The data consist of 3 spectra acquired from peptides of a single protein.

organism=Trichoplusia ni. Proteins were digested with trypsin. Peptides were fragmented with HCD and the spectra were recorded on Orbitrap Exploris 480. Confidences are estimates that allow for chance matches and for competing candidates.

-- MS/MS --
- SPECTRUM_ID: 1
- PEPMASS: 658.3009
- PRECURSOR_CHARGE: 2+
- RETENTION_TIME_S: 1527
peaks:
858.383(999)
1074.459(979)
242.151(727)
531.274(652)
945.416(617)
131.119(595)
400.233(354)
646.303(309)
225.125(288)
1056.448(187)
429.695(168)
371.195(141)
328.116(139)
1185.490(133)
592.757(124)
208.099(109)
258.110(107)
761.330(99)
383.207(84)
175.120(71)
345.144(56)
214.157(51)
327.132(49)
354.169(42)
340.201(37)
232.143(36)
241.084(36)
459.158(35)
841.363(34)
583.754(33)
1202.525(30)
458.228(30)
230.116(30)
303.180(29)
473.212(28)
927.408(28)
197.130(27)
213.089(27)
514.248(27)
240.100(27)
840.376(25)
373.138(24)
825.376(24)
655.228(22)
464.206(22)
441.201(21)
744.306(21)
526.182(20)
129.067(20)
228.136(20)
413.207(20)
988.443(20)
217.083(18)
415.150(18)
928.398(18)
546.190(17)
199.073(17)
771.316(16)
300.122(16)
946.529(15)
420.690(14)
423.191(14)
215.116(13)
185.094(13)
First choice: LQESPDDMPAGR, confident, 99%
Ions assigned: int AG at 129.067; y1 at 175.120; int SP at 185.094; int ES-H2O at 199.073; int PD at 213.089; a2 at 214.157; y2-NH3 at 215.116; int ES at 217.083; b2-NH3 at 225.125; int QE-CO at 230.116; y2 at 232.143; int QE-H2O at 240.100; b2 at 242.151; int QE at 258.110; int SPD at 300.122; y3 at 303.180; int QES-H2O at 327.132; int PDD at 328.116; int QES at 345.144; b3-NH3 at 354.169; b3 at 371.195; y4-NH3 at 383.207; y4 at 400.233; int SPDD at 415.150; y8-H2O(2+) at 420.690; y8(2+) at 429.695; b4-NH3 at 441.201; b4 at 458.228; int PDDM at 459.158; y9-H2O(2+) at 464.206; y9(2+) at 473.212; y5-NH3 at 514.248; y5 at 531.274; y11-H2O(2+) at 592.757; y6 at 646.303; y7-NH3 at 744.306; y7 at 761.330; y8-H2O at 840.376; y8-NH3 at 841.363; y8 at 858.383; y9-H2O at 927.408; y9-NH3 at 928.398; y9 at 945.416; y10-H2O at 1056.448; y10 at 1074.459; y11-NH3 at 1185.490; y11 at 1202.525

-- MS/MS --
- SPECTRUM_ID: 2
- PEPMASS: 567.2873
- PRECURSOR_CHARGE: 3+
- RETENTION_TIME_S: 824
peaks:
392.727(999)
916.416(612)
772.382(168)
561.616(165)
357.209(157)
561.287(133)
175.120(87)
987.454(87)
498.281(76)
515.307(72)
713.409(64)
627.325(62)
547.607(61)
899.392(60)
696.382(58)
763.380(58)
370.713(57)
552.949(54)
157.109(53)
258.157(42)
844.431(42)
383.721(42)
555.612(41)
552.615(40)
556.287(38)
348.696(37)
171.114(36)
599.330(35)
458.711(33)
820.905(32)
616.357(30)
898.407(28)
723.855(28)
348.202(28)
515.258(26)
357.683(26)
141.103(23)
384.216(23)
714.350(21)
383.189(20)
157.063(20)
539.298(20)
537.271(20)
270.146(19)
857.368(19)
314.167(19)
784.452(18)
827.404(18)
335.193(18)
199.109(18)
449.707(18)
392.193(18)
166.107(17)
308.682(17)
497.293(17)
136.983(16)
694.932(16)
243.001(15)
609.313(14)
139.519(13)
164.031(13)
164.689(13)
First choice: RPSSQASSDAPTPSRR, confident, 99%
Ions assigned: y1-H2O at 157.109; int PT-CO at 171.114; y1 at 175.120; int PT at 199.109; y4(2+) at 258.157; int APT at 270.146; y5(2+) at 308.682; b6(2+) at 314.167; y6-H2O(2+) at 348.202; y6-NH3(2+) at 348.696; y6(2+) at 357.209; b7(2+) at 357.683; y7-H2O(2+) at 383.721; y7-NH3(2+) at 384.216; b8-H2O(2+) at 392.193; y7(2+) at 392.727; b9-H2O(2+) at 449.707; b9(2+) at 458.711; y4-H2O at 497.293; y4-NH3 at 498.281; y15(3+) at 515.258; y4 at 515.307; y10(2+) at 537.271; int PTPSR at 539.298; b5 at 556.287; p-H2O(3+) at 561.287; p-NH3(3+) at 561.616; y5-NH3 at 599.330; b6-H2O at 609.313; y5 at 616.357; b6 at 627.325; y6-NH3 at 696.382; y6 at 713.409; b7 at 714.350; y14(2+) at 723.855; b15(2+) at 763.380; y15(2+) at 772.382; y7 at 784.452; b9-H2O at 898.407; b9-NH3 at 899.392; b9 at 916.416; b10 at 987.454

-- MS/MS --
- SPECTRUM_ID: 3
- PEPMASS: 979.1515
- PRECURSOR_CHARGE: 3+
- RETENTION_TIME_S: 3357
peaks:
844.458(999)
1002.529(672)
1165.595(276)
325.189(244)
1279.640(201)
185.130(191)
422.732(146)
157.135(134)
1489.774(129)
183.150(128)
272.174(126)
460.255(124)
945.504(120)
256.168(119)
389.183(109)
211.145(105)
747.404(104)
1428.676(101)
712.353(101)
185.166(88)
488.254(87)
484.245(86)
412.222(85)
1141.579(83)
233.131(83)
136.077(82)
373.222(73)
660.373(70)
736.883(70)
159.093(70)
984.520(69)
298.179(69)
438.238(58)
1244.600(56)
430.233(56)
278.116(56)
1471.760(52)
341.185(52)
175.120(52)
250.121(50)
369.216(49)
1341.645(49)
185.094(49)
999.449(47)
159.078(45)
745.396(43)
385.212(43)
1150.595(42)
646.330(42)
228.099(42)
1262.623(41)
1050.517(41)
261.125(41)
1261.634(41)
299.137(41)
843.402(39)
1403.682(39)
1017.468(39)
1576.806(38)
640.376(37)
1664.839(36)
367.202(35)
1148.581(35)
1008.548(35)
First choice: ALASSPLGTDIDMSSPLNYGTPSSLSTPR, confident, 99%
Ions assigned: imm(Y) at 136.077; a2 at 157.135; int AS at 159.078; y1 at 175.120; int PL-CO at 183.150; int SP at 185.094; b2 at 185.130; int PL at 211.145; int NY-CO at 250.121; b3 at 256.168; y2 at 272.174; int NY at 278.116; int SPL at 298.179; b4-H2O at 325.189; int PLGT at 369.216; y3 at 373.222; int SSPL at 385.212; b5-H2O at 412.222; y8(2+) at 422.732; b5 at 430.233; y4 at 460.255; int PLGTD at 484.245; int PLNY at 488.254; b7 at 640.376; y6 at 660.373; y14-NH3(2+) at 736.883; y14(2+) at 745.396; y7 at 747.404; y8 at 844.458; y9 at 945.504; y10-H2O at 984.520; y10 at 1002.529; b11-H2O at 1008.548; b12 at 1141.579; y11 at 1165.595; y12-H2O at 1261.634; y12 at 1279.640; b14-H2O at 1341.645; b15-H2O at 1428.676; y14-H2O at 1471.760; y14 at 1489.774; y15 at 1576.806

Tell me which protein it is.
DNA replication licensing factor MCM4 (LOC113503128, A0A7E5WIZ7).

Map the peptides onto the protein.
RPSSQASSDAPTPSRR (7-22), ALASSPLGTDIDMSSPLNYGTPSSLSTPR (80-108), LQESPDDMPAGR (350-361).

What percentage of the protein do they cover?
Coverage 7% (57/861 residues).